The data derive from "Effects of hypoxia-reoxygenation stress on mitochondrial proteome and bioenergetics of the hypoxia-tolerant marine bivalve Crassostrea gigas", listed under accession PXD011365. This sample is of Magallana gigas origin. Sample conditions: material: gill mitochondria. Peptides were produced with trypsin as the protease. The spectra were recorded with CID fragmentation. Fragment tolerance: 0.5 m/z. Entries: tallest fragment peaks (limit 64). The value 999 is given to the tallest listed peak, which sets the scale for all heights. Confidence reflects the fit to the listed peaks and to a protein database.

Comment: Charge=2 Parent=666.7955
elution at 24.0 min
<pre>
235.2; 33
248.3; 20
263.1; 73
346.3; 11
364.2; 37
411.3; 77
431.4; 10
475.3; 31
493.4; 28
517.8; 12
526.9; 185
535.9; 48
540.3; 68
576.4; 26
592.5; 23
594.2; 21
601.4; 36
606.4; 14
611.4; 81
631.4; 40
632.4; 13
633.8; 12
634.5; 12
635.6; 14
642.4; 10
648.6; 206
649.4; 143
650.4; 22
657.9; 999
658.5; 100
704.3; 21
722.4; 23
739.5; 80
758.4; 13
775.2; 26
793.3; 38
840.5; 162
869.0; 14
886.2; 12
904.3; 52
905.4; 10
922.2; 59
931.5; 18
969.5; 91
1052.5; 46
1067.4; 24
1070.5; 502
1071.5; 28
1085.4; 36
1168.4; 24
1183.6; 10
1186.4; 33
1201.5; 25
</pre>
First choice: MMTETQAEYTK
Conf.: confident, 99%
PTMs: none; Formula: C55H89N13O21S2; Calculated monoisotopic mass: 1331.5737 Da; Intensity explained: 79%; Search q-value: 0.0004; Order not fixed by the main ion series: none
What each peak is:
- a2, 235.2
- y2, 248.3
- b2, 263.1
- b3, 364.2
- y3, 411.3
- b4-H2O, 475.3
- b4, 493.4
- y9-H2O++, 526.9
- y9++, 535.9
- y4, 540.3
- b5-H2O, 576.4
- b5, 594.2
- y10++, 601.4
- y5, 611.4
- precursor-H2O++, 657.9
- precursor-NH3++, 658.5
- b6-H2O, 704.3
- y6, 739.5
- b7, 793.3
- y7, 840.5
- y8, 969.5
- y9-H2O, 1052.5
- b9-H2O, 1067.4
- y9, 1070.5
- y9 isotope, 1071.5
- b9, 1085.4
- y10-H2O, 1183.6
- b10, 1186.4
- y10, 1201.5